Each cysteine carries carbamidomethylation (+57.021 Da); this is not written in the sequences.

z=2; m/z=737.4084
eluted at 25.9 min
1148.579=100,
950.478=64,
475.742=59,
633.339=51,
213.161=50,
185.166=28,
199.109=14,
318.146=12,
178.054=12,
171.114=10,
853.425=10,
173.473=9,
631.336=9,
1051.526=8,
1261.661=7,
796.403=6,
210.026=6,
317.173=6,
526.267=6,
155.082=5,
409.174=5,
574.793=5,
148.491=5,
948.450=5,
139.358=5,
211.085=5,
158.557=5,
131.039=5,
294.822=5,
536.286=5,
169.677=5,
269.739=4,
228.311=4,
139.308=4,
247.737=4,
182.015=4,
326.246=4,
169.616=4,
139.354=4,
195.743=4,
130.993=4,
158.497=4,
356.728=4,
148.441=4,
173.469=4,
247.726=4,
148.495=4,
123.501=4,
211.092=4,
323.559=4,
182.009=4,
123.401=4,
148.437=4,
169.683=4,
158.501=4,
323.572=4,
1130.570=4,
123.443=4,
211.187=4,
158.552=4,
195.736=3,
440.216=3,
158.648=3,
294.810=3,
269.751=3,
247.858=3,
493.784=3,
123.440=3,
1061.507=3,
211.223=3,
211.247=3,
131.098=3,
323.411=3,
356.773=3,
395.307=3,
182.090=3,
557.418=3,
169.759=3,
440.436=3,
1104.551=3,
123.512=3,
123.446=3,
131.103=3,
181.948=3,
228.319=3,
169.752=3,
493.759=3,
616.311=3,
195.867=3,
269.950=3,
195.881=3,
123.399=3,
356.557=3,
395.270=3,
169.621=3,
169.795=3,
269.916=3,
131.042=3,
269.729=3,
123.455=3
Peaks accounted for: {"536.286": "y4", "633.339": "y5", "796.403": "y6", "853.425": "y7", "950.478": "y8", "475.742": "y8++", "1051.526": "y9", "526.267": "y9++", "1148.579": "y10", "574.793": "y10++", "1261.661": "y11", "631.336": "y11++", "213.161": "b2", "326.246": "b3", "616.311": "y5-NH3", "1130.570": "y10-H2O", "185.166": "a2", "155.082": "int. PG", "171.114": "int. PT-CO", "199.109": "int. PT", "318.146": "int. PGY"}
Leading candidate: VIIPTPGYPPYTR (near certain, 99%)
Modified residues: none
Monoisotopic mass: 1472.8028 Da
Error: -0.3 ppm
Matched intensity: 60%
Backbone bonds with an ion: 8 of 12
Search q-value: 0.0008
From protein: LL-diaminopimelate aminotransferase (dapC, Q1Q3U7)
Protein's organism: Kuenenia stuttgartiensis

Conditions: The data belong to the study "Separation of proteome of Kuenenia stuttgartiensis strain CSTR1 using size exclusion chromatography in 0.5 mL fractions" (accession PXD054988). Sample origin: Candidatus Kuenenia stuttgartensis. Recorded for this sample: run type: fraction series; strain: CSTR1; material: cell extract; extract: size exclusion fraction F17 (0.5 mL); fraction: F17. The proteins were cleaved with trypsin. Which instrument and fragmentation? Orbitrap Fusion and HCD.